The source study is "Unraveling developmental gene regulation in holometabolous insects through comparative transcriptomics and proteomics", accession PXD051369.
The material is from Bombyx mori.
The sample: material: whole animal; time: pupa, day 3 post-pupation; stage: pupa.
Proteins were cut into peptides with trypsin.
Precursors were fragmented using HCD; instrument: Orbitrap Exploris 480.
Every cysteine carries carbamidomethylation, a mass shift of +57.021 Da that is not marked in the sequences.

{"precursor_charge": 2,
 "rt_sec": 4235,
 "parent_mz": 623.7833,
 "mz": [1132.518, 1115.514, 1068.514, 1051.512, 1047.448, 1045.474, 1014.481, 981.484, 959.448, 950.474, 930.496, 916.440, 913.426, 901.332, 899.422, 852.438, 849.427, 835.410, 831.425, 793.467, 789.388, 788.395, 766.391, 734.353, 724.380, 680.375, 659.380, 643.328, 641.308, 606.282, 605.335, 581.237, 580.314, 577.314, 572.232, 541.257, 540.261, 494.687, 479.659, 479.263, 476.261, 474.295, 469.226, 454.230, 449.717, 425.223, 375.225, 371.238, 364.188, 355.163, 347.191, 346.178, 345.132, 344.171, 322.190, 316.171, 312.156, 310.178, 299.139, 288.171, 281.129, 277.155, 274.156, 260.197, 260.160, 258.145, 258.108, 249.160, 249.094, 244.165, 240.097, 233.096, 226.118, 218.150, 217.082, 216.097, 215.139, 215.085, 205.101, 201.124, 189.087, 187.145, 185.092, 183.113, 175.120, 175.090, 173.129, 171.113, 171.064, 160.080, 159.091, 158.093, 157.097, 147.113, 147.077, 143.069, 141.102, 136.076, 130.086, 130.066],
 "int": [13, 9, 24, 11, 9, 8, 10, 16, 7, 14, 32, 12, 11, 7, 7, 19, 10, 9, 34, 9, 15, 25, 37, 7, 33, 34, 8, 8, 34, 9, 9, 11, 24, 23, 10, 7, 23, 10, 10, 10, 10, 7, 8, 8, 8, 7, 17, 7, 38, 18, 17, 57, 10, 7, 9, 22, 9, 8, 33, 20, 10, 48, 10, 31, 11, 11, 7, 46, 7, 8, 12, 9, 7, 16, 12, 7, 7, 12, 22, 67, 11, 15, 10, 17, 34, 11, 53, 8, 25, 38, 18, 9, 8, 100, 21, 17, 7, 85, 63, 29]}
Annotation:
- 147.11: y1+ +K
- 218.15: y2+ +A
- 479.26: y4+ +NF
- 580.31: y5+ +T
- 766.39: y6+ +W
- 913.43: y7+ +M[Oxidation]
- 1014.48: y8+ +T
- 1115.51: y9+ +T
- 233.10: b2+ +MT
- 130.09: y1-NH3+
- 201.12: y2-NH3+
- 849.43: y7-CH4SO+
- 950.47: y8-CH4SO+
- 215.09: b2-H2O+
- 205.10: a2+
- 159.09: W immonium
Candidates, best first:
1. MTTM[Oxidation]WTNFAK, 99%
Modified residues: oxidation on M4
Formula: C55H83N13O16S2
Precursor mass error: -0.1 ppm
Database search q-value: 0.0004
Stretches of unproven order: N7-F8